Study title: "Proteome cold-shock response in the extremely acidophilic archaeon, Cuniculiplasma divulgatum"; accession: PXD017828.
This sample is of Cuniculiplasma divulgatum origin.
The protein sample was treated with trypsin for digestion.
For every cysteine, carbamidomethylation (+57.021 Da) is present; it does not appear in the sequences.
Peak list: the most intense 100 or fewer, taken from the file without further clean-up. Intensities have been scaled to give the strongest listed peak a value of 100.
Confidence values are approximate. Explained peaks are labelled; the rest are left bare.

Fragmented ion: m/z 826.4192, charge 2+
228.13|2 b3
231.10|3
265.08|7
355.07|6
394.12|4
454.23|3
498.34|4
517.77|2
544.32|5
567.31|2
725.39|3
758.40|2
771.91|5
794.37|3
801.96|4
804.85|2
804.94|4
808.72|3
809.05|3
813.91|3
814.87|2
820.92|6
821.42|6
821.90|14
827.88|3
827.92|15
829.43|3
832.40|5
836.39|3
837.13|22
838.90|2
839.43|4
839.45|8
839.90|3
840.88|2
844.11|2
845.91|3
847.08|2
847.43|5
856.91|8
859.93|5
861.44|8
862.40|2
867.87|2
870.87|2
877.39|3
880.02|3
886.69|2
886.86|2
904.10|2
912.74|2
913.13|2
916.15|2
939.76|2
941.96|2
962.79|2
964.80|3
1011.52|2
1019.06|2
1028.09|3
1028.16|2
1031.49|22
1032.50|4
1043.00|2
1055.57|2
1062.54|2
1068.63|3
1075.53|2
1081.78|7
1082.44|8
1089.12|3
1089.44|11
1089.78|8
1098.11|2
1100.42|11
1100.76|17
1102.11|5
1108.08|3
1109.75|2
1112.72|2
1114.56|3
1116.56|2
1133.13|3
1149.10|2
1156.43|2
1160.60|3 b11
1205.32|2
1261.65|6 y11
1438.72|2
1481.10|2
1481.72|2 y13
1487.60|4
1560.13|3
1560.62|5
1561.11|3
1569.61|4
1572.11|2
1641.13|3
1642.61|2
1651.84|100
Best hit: GIGYTVNDVLQMVDK (0.90)
Theoretical neutral mass: 1650.8287 Da
Precursor mass error: -2.9 ppm
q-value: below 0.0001
Protein match: Methionine--tRNA ligase (metG, A0A1N5SGL3)
Residues: 337-351
Organism: Cuniculiplasma divulgatum
Stretches of unproven order: G1-I2, T5-Q11, M12-K15